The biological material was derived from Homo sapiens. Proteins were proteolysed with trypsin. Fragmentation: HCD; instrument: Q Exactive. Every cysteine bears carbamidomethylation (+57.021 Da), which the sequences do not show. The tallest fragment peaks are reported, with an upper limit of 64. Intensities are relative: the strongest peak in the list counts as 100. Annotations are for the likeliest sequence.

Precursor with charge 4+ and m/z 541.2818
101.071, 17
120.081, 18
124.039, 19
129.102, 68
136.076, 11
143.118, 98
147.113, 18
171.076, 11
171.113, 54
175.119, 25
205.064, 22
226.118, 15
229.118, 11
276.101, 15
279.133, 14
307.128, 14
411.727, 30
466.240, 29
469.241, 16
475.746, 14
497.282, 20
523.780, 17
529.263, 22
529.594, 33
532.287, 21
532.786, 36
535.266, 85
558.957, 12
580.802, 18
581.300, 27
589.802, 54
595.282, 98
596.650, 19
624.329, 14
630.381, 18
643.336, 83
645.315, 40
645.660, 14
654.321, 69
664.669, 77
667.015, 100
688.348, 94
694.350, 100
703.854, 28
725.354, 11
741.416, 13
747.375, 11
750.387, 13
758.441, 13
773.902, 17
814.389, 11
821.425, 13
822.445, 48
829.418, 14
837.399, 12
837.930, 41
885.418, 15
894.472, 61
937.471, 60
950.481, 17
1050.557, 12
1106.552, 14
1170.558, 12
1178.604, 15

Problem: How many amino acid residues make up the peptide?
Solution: It has 18 residues.

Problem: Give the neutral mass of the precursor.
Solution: By the relation M = (m/z − 1.00728) × 4, M is 2161.098 Da.

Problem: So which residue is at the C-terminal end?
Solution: That is arginine (R).

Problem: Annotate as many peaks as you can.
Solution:
- 101.071: immonium Q
- 136.076: immonium Y
- 143.118: a2+
- 171.113: b2+
- 175.119: y1+
- 205.064: GM(ox) internal
- 229.118: LD internal
- 276.101: AGM(ox) internal
- 411.727: y6++
- 466.240: y3+
- 469.241: y7++
- 558.957: y13+++
- 580.802: y9-H2O++
- 581.300: y9-NH3++
- 595.282: y4+
- 596.650: y14+++
- 645.660: y15+++
- 664.669: y16+++
- 688.348: y17+++
- 694.350: y5+
- 773.902: y12++
- 822.445: y6+
- 829.418: y13-NH3++
- 837.930: y13++
- 894.472: y14++
- 937.471: y7+
- 1050.557: y8+
- 1178.604: y9+

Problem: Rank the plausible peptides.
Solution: VAGM(ox)LQRPDQLDKVEQYR
Confidence in the match: almost certain, 99%
Other candidates: none close

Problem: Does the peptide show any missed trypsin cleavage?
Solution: The chain stayed uncut after K13, which makes 1.

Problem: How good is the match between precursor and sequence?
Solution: By calculation the m/z is 541.2810, which means an error of +1.4 ppm.

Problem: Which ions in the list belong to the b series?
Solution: b2.

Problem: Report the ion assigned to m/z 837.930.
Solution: You are looking at y13++ at m/z 837.930, which corresponds to the last 13 residues (QRPDQLDKVEQYR), charge 2+.